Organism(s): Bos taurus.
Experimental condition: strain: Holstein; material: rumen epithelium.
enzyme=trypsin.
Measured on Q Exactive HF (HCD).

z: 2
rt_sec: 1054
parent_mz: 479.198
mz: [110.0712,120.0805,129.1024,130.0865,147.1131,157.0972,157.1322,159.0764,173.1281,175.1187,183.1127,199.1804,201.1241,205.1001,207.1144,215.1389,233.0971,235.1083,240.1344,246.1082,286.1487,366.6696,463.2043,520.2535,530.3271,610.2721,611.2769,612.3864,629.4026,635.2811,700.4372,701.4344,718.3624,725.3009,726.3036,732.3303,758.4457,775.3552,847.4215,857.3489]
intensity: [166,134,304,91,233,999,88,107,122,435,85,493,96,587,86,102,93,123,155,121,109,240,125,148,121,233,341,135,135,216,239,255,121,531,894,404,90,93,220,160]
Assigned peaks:
205.1001: a2
725.3009: y5
175.1187: y1
610.2721: y4
120.0805: immonium F
463.2043: y3
286.1487: y2-NH3
233.0971: b2
What it could be:
1. TMDFC(cam)QR (98%)
Modified residues: carbamidomethylation on C5
Molecular formula: C38H60N12O13S2
Explained intensity: 24%
Cleavages seen: 4 of 6
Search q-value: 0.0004
Protein: Cadherin-1 (CDH1, Q6R8F2)
Species: Bos taurus